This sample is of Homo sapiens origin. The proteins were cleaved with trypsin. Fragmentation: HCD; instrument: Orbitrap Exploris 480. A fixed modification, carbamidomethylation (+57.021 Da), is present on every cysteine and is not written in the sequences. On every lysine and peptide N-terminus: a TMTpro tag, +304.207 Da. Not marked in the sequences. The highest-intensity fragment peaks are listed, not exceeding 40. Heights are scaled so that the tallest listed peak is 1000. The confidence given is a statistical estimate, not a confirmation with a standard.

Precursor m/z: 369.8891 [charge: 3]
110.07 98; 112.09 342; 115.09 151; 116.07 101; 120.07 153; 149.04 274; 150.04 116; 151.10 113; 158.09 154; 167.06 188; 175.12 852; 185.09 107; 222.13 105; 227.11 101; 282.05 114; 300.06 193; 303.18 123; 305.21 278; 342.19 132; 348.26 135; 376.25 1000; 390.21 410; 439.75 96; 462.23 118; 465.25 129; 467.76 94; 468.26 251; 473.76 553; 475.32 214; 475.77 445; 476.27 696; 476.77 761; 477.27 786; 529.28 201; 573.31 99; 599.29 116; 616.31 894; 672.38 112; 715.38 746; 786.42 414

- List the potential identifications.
  AVSRSQR
Assignment confidence: 99%

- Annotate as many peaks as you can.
  y1 = 175.12; y2 = 303.18; y3 = 390.21; b1 = 376.25; b2 = 475.32; y1-NH3 = 158.09; y4-NH3 = 529.28; y5-NH3 = 616.31; y6-NH3 = 715.38; a1 = 348.26; R-NH3 immonium = 112.09; tag ion = 305.21

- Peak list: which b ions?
  b1 and b2.

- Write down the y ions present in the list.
  y1, y2 and y3.

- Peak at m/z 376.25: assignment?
  The signal at m/z 376.25 corresponds to b1, namely the first residue (A), charge 1+.